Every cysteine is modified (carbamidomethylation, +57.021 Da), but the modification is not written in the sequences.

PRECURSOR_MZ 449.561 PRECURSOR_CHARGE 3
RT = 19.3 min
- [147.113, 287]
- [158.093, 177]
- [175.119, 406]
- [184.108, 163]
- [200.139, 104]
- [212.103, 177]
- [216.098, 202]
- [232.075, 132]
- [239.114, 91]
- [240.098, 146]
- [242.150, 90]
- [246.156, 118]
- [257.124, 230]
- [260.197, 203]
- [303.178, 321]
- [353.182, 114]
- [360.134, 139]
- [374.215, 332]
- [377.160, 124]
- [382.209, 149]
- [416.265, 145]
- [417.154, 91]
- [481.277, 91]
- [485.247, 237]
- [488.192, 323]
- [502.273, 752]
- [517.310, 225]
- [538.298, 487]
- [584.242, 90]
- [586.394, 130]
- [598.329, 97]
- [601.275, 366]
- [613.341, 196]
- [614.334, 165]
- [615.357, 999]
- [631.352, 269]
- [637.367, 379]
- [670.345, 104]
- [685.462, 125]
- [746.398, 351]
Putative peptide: ACQQLMLQQAR
ID confidence: 99%
Modified residues: only the fixed ones
Molecular formula: C54H95N19O17S2
Theoretical neutral mass: 1345.6595 Da
Matched intensity: 52%
Species: Arabidopsis thaliana
Order not fixed by the main ion series: A1-C2
Fragment ions: 175.119 y1 | 246.156 y2 | 374.215 y3 | 502.273 y4 | 615.357 y5 | 746.398 y6 | 232.075 b2 | 360.134 b3 | 488.192 b4 | 601.275 b5 | 158.093 y1-NH3 | 485.247 y4-NH3 | 598.329 y5-NH3 | 242.150 int(QL) | 257.124 int(QQ) | 417.154 int(CQQ)

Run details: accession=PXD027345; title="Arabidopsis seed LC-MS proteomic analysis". Biological source: Arabidopsis thaliana. Conditions of this sample: strain: Columbia-0; material: germinating seeds; genotype: wild type; extract: total protein, chloroform/methanol precipitation, tryptic digest. The protease here was trypsin. Instrument used: Q Exactive HF. Fragmentation used: HCD.